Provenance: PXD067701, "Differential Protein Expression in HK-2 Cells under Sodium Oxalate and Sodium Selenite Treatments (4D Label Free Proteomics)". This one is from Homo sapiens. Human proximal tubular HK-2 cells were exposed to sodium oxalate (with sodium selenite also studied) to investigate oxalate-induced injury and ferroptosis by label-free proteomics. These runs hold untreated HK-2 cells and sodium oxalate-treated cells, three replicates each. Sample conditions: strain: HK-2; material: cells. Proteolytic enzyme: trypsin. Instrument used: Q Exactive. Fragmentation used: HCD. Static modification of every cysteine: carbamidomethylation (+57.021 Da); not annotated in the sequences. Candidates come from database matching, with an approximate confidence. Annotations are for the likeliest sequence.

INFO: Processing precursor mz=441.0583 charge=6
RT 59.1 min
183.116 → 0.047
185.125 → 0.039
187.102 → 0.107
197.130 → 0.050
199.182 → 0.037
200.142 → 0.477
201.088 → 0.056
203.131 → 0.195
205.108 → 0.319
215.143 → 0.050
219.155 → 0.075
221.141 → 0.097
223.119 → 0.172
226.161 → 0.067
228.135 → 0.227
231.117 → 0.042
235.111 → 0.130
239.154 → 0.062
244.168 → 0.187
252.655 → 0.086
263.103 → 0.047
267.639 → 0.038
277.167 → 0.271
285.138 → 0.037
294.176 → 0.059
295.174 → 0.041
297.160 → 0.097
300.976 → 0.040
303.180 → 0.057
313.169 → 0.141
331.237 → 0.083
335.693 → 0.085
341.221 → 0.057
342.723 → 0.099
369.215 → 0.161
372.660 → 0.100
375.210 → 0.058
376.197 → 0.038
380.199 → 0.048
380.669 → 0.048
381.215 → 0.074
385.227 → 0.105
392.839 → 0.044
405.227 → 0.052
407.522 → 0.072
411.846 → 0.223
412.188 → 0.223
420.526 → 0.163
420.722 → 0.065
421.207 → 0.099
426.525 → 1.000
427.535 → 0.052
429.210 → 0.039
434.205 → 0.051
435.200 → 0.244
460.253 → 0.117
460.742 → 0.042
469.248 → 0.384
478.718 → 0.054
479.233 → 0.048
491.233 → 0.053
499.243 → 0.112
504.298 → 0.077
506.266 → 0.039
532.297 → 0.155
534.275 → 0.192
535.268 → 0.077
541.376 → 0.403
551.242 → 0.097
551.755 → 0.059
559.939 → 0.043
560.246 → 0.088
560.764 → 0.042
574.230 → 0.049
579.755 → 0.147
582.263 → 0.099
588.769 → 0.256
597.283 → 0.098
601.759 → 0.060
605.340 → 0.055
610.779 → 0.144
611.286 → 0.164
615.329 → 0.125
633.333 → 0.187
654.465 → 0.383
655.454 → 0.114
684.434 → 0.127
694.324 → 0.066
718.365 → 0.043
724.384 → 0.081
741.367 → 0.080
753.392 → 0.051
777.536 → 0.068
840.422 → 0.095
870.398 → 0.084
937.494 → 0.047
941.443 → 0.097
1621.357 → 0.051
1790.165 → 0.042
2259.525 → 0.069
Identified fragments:
m/z 469.25: y8^2+
m/z 244.17: y2
m/z 633.33: b5
m/z 532.30: b4
m/z 313.17: y8^3+
m/z 615.33: b5-H2O
m/z 385.23: b3
m/z 840.42: y7
m/z 504.30: a4
m/z 420.72: y7^2+
m/z 239.15: b2-NH3
m/z 753.39: y6
m/z 479.23: y12^3+
m/z 937.49: y8
m/z 718.37: y12^2+
m/z 559.94: y14^3+
m/z 460.74: y8-NH3^2+
Assignment: VREFTMAEIEHFVDPSEKDHPK, 0.90
Intensity explained: 16%
Backbone bonds with an ion: 9 of 21
Protein's organism: Homo sapiens